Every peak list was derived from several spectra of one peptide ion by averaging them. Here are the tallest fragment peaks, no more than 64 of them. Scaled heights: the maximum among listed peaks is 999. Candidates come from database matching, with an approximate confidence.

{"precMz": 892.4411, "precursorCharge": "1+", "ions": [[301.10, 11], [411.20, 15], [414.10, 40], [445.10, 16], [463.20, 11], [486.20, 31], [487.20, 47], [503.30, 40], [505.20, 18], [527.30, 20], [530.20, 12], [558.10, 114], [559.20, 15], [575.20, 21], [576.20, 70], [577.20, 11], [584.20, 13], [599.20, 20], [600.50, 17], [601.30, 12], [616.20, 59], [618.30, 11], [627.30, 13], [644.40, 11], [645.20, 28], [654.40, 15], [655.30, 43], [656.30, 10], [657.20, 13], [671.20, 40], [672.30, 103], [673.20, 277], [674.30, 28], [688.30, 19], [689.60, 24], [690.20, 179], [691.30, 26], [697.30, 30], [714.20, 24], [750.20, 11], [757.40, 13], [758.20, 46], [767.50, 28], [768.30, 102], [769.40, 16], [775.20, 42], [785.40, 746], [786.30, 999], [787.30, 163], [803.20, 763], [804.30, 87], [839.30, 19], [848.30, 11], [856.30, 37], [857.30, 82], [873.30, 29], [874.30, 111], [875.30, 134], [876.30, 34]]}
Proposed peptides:
1. EFLDANLA - almost certain, 99%
PTMs: none
Elemental formula: C40H61N9O14
Share of listed intensity explained: 70%
Backbone bonds with an ion: 3 of 7
Organism: Escherichia coli
Labelled peaks: 558.10 b5-H2O | 559.20 b5-H2O 13C | 616.20 y6 | 672.30 b6-H2O | 690.20 b6 | 691.30 b6 13C | 785.40 b7-H2O | 786.30 b7-NH3 | 787.30 b7-NH3 13C | 803.20 b7 | 804.30 b7 13C | 874.30 precursor-H2O | 875.30 precursor-NH3

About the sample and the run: The sample originates from Escherichia coli. Fragmented by CID. MS2 resolution: low (0.5 m/z tolerance).